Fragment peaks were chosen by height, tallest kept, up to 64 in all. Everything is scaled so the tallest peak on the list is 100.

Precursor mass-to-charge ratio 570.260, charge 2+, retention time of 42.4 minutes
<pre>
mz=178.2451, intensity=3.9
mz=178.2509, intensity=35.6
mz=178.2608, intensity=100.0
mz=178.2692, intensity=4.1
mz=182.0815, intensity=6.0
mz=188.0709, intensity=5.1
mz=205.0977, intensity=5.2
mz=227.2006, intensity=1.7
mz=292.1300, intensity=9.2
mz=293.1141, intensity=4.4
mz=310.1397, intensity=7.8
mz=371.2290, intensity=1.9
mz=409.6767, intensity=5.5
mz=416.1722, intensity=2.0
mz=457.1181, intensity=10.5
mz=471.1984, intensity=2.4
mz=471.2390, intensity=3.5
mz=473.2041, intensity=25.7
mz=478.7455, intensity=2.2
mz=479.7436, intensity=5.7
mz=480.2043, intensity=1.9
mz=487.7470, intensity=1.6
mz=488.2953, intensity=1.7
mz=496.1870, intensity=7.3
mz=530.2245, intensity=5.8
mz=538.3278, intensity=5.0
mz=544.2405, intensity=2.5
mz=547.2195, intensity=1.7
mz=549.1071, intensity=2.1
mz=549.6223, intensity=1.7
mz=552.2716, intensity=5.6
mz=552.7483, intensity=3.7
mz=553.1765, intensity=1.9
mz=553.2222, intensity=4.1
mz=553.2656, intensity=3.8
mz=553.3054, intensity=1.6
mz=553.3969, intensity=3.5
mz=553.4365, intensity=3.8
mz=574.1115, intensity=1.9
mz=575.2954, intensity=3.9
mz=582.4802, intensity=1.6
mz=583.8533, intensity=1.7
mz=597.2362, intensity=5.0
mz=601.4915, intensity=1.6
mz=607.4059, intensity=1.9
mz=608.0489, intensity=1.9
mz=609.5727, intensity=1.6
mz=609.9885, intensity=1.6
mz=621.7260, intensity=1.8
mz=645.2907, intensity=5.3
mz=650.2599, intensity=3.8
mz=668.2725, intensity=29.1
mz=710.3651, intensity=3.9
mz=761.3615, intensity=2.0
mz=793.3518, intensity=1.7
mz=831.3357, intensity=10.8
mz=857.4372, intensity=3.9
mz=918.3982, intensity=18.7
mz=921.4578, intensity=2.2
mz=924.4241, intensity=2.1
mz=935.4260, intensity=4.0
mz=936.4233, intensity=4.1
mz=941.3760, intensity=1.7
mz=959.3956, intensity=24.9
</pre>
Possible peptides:
1. QSYADRDVW [90%]
Mods: none
Elemental formula: C50H70N14O17
Calculated mass: 1138.5043 Da
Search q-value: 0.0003
Taxon: Homo sapiens
Fragment matches: 205.10 [y1], 409.68 [b7-H2O++], 547.22 [b5-H2O], 575.30 [y4], 761.36 [y6], 918.40 [b8-NH3], 924.42 [y7], 935.43 [b8], 936.42 [b8 M+1]
Further peaks fit a co-eluting peptide: YM(ox)GQTAYQY, 2+, precursor 570.74. Ions: 182.08 [y1], 310.14 [y2], 473.20 [y3], 496.19 [b4], 544.24 [y4], 597.24 [b5], 645.29 [y5], 668.27 [b6], 831.34 [b7], 959.40 [b8]

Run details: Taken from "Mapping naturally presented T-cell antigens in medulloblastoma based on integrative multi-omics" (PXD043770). Sample species: Homo sapiens. Immunopeptidomics atlas of medulloblastoma: HLA class I and class II peptides were immunoprecipitated from tumors of patients and sequenced by LC-MS/MS to find tumor-associated antigens, compared against a benign immunopeptidome database and integrated with transcriptomic and epigenetic data. Each tumor gives HLA class I and, for some, class II eluates, often with repeated injections. Experimental condition: material: brain tumor tissue; clinical group: medulloblastoma; extract: HLA class I immunoprecipitation (W6/32). There was no protease digestion in this experiment. Data were collected with CID fragmentation on Orbitrap Fusion Lumos.